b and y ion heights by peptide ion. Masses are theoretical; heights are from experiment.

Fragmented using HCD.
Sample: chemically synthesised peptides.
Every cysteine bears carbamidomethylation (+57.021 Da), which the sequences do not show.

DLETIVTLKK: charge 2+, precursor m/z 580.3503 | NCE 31
<peaks>
147.113 | 0.130 y1
229.118 | 0.740 b2
275.208 | 0.160 y2
351.250 | 0.010 y6++
358.161 | 0.230 b3
388.292 | 0.100 y3
401.773 | 0.030 y7++
459.209 | 0.190 b4
466.295 | 0.190 y8++
489.340 | 0.320 y4
522.837 | 0.110 y9++
572.293 | 0.040 b5
588.408 | 0.580 y5
671.361 | 0.020 b6
701.492 | 0.390 y6
772.409 | 0.010 b7
802.540 | 1.000 y7
931.582 | 0.890 y8
</peaks>

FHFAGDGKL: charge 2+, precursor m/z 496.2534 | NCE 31
<peaks>
132.102 | 0.080 y1
260.197 | 0.080 y2
285.135 | 1.000 b2
317.218 | 0.190 y3
422.719 | 0.250 y8++
432.203 | 0.240 b3
489.267 | 0.160 y5
503.240 | 0.040 b4
560.304 | 0.160 y6
675.289 | 0.060 b6
707.372 | 0.410 y7
732.310 | 0.130 b7
</peaks>

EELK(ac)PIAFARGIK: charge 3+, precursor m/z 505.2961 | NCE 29
<peaks>
147.113 | 0.020 y1
259.092 | 0.030 b2
346.216 | 0.010 y6++
381.735 | 0.040 y7++
438.277 | 0.040 y8++
486.803 | 1.000 y9++
544.357 | 0.030 y5
571.856 | 0.210 y10++
628.398 | 0.080 y11++
691.425 | 0.070 y6
692.919 | 0.010 y12++
762.462 | 0.210 y7
875.546 | 0.050 y8
972.599 | 0.110 y9
</peaks>

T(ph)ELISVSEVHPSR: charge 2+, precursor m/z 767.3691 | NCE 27
<peaks>
175.119 | 0.020 y1
262.151 | 0.010 y2
311.064 | 0.070 b2
359.204 | 0.460 y3
424.148 | 0.250 b3
455.741 | 0.020 y8++
496.263 | 0.300 y4
499.257 | 0.120 y9++
537.232 | 0.050 b4
555.799 | 0.220 y10++
595.331 | 0.100 y5
612.341 | 0.200 y11++
676.862 | 0.090 y12++
724.374 | 0.120 y6
811.406 | 0.560 y7
910.474 | 0.220 y8
997.506 | 1.000 y9
1110.590 | 0.510 y10
1175.534 | 0.070 b10
1223.674 | 0.040 y11
1352.717 | 0.020 y12
</peaks>

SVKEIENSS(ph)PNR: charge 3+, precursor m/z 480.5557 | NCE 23
<peaks>
175.119 | 0.070 y1
187.108 | 0.380 b2
193.611 | 0.240 y3++
277.110 | 0.020 y4++
289.162 | 0.050 y2
315.203 | 0.030 b3
320.626 | 0.350 y5++
343.690 | 0.210 b6++
377.648 | 0.290 y6++
386.215 | 0.960 y3
400.711 | 0.220 b7++
444.245 | 0.230 b4
553.213 | 0.330 y4
557.329 | 0.380 b5
627.280 | 1.000 y10++
640.245 | 0.400 y5
676.814 | 0.060 y11++
686.372 | 0.470 b6
754.288 | 0.320 y6
800.415 | 0.180 b7
883.331 | 0.020 y7
887.447 | 0.020 b8
</peaks>

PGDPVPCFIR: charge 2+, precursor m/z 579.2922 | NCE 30
<peaks>
155.081 | 0.100 b2
175.119 | 0.070 y1
270.108 | 0.800 b3
346.681 | 0.080 y5++
367.161 | 0.160 b4
435.271 | 0.010 y3
444.742 | 0.040 y7++
466.230 | 0.170 b5
502.255 | 0.010 y8++
595.302 | 0.030 y4
692.355 | 1.000 y5
791.423 | 0.090 y6
888.476 | 0.930 y7
1003.503 | 0.110 y8
1060.524 | 0.210 y9
</peaks>

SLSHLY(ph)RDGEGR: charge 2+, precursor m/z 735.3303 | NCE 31
<peaks>
175.119 | 0.280 y1
201.123 | 0.060 b2
232.140 | 0.730 y2
418.204 | 1.000 y4
425.214 | 0.100 b4
538.298 | 0.160 b5
591.756 | 0.420 y9++
619.764 | 0.060 b10++
635.272 | 0.680 y10++
932.362 | 0.290 y7
1045.446 | 0.100 y8
1052.456 | 0.860 b8
1238.520 | 0.290 b10
</peaks>

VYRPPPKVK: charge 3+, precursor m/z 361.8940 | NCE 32
<peaks>
147.113 | 0.980 y1
210.124 | 0.290 b3++
246.181 | 0.650 y2
258.650 | 0.090 b4++
333.221 | 0.060 y6++
374.276 | 0.180 y3
419.240 | 0.600 b3
419.750 | 0.420 b7++
471.329 | 0.490 y4
492.803 | 1.000 y8++
516.293 | 0.260 b4
568.382 | 0.340 y5
665.434 | 0.450 y6
838.493 | 0.400 b7
</peaks>

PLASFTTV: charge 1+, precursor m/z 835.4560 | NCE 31
<peaks>
211.144 | 0.860 b2
219.134 | 0.150 y2
282.181 | 1.000 b3
320.182 | 0.110 y3
369.213 | 0.740 b4
467.250 | 0.030 y4
516.282 | 0.310 b5
554.282 | 0.040 y5
617.329 | 0.200 b6
625.319 | 0.020 y6
718.377 | 0.070 b7
738.403 | 0.020 y7
</peaks>

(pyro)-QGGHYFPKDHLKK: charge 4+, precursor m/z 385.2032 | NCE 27
<peaks>
147.113 | 0.510 y1
169.061 | 0.140 b2
194.650 | 0.150 y3++
263.179 | 0.200 y4++
275.208 | 0.210 y2
289.180 | 0.200 y7+++
320.692 | 0.120 y5++
363.141 | 0.640 b4
384.174 | 0.120 b10+++
388.292 | 0.160 y3
392.557 | 0.080 y9+++
433.266 | 1.000 y7++
438.244 | 0.150 y10+++
457.251 | 0.060 y11+++
464.567 | 0.130 b12+++
476.258 | 0.210 y12+++
506.801 | 0.050 y8++
507.227 | 0.130 b9++
525.351 | 0.090 y4
526.204 | 0.700 b5
575.757 | 0.240 b10++
640.378 | 0.230 y5
673.273 | 0.230 b6
768.473 | 0.110 y6
</peaks>

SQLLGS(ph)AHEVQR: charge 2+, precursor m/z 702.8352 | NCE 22
<peaks>
175.119 | 0.170 y1
216.098 | 0.650 b2
303.178 | 0.310 y2
329.182 | 1.000 b3
402.246 | 0.250 y3
442.266 | 0.250 b4
531.289 | 0.340 y4
538.748 | 0.420 y9++
595.290 | 0.910 y10++
668.347 | 0.320 y5
739.385 | 0.270 y6
874.382 | 0.240 b8
906.383 | 0.190 y7
963.404 | 0.870 y8
1003.424 | 0.140 b9
1076.488 | 0.430 y9
1102.493 | 0.100 b10
1189.573 | 0.200 y10
1230.551 | 0.230 b11
</peaks>